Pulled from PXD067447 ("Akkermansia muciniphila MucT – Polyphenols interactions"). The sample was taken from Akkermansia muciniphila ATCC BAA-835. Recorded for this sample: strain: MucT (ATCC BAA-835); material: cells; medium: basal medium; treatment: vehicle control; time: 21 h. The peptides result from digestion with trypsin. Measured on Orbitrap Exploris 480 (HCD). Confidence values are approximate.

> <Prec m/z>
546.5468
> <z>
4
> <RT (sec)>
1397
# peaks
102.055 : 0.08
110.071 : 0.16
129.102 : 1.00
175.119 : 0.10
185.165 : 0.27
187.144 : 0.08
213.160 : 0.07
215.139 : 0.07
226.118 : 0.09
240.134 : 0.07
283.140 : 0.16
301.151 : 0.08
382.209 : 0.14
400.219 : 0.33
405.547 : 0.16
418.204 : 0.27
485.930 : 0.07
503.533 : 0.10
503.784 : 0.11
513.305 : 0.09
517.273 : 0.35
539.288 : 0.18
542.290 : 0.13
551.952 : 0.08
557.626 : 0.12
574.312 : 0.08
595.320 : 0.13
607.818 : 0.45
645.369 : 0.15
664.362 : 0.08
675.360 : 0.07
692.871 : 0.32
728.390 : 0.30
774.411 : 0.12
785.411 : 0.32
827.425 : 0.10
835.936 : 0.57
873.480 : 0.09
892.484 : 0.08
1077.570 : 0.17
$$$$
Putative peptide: GDKVITNAGLHGFVEKVNER [very high]
PTMs: none
Chemical formula: C95H155N29O30
Theoretical neutral mass: 2182.1495 Da
Precursor mass error: +3.9 ppm
Matched intensity: 81%
Protein match: Sec translocon accessory complex subunit YajC (Amuc_0275, B2UMR1)
Fragment annotation:
- imm E, 102.055
- imm H, 110.071
- y1, 175.119
- int(VI-CO), 185.165
- int(IT-CO), 187.144
- int(VI), 213.160
- int(IT), 215.139
- b3-H2O, 283.140
- b3, 301.151
- b4-H2O, 382.209
- b4, 400.219
- y10+++, 405.547
- y3, 418.204
- y13+++, 485.930
- y18++++, 503.533
- y18++++ isotope, 503.784
- b5, 513.305
- y4, 517.273
- y9++, 539.288
- p-NH3++++, 542.290
- y15+++, 557.626
- y16+++, 595.320
- y10++, 607.818
- y5, 645.369
- y11++, 664.362
- y12++, 692.871
- b7, 728.390
- y6, 774.411
- y14++, 785.411
- y15-NH3++, 827.425
- y15++, 835.936
- y7, 873.480
- y16++, 892.484
- y9, 1077.570